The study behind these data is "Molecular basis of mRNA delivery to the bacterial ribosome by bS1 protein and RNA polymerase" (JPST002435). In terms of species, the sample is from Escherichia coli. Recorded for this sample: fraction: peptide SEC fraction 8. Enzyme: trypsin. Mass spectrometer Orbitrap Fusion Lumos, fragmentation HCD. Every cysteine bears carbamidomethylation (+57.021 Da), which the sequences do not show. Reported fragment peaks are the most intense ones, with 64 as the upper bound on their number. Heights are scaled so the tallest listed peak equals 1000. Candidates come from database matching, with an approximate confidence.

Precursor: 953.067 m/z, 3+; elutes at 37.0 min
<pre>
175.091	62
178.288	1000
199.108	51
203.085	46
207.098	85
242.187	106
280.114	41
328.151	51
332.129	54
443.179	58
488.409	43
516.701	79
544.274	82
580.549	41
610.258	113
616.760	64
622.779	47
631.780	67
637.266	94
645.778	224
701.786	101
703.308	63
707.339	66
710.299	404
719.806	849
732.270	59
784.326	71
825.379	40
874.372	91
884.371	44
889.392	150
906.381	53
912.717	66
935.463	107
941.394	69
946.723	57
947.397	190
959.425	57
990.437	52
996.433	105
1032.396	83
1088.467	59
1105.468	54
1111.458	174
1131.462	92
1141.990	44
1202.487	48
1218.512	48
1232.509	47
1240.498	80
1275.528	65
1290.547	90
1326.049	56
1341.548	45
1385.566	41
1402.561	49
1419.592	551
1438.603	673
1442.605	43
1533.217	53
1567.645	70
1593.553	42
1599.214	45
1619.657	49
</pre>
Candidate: MAEENKWTDNAEPTEDSSDYHVTTS
Conf.: 99%
Monoisotopic mass: 2856.1668 Da | Share of listed intensity explained: 65% | Source protein: Translation initiation factor IF-2 (infB, P0A706) | Residues: 209-233 | Termini: one end was not made by the enzyme | Residues the ladder does not order: M1-A2, E4-N5, S17-D19, H21-V22, T24-S25
Peak labels:
* 207.10 = y2 +TS
* 544.27 = y5 +HVT
* 707.34 = y6 +Y
* 996.43 = y9 +SSD
* 1111.46 = y10 +D
* 1240.50 = y11 +E
* 1341.55 = y12 +T
* 1438.60 = y13 +P
* 719.81 = y13++
* 1567.65 = y14 +E
* 784.33 = y14++
* 1141.99 = y20++
* 203.09 = b2 +MA
* 332.13 = b3 +E
* 703.31 = b6 +ENK
* 889.39 = b7 +W
* 990.44 = b8 +T
* 1105.47 = b9 +D
* 610.26 = b10++ +N
* 1290.55 = b11 +A
* 645.78 = b11++
* 1419.59 = b12 +E
* 710.30 = b12++
* 1275.53 = b22++
* 1326.05 = b23++ +T
* 1202.49 = b10-NH3
* 637.27 = b11-NH3++
* 1402.56 = b12-NH3
* 701.79 = b12-NH3++
* 175.09 = a2
* 947.40 = prec-NH3+++
* 199.11 = int(PT)
* 328.15 = int(EPT)
* 443.18 = int(PTED)